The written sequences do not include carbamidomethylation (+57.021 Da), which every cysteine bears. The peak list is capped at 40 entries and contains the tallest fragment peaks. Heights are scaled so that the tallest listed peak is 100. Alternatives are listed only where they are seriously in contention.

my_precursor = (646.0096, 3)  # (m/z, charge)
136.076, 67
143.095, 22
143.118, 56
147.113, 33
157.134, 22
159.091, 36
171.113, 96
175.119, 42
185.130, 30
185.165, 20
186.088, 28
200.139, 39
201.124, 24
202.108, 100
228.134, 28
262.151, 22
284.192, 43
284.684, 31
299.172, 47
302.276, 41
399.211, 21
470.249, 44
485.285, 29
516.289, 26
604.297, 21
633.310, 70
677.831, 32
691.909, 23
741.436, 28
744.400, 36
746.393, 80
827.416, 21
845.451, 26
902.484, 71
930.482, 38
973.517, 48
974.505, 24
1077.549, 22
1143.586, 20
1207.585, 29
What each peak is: 171.113 b(2) | 746.393 y(6) | 902.484 y(8) | 633.310 y(5) | 136.076 imm(Y) | 143.118 a(2) | 973.517 y(9) | 299.172 int. LAN | 470.249 y(4) | 284.192 b(3) | 175.119 y(1) | 200.139 int. NI-CO | 677.831 y(12)++ | 185.130 int. AL | 1207.585 y(11) | 228.134 int. NI | 186.088 int. AN | 845.451 y(7) | 262.151 y(2) | 157.134 int. AL-CO | 604.297 y(11)++ | 399.211 y(3) | 1143.586 y(11)-CH4SO
Match: VALANIFSM[+15.9949]AGVLYAHSR (99%)
Molecular formula: C87H138N24O24S; Source protein: Uncharacterized protein (Esi_0327_0004, D7FXE8); Residues: 82-99; Observed mass: 1935.007 Da; Residues the ladder does not order: V1-A2, A4-I6, S8-M9

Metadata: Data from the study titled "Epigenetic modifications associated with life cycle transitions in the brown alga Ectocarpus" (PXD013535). The specimen is from Ectocarpus siliculosus. Sample details: strain: Ec32; material: histones from isolated nuclei; extract: acid-extracted histones, SDS-PAGE gel band, protease digest. Digestion of the proteins employed trypsin. The peptide ions were fragmented by HCD; the mass spectrometer was Q Exactive HF-X.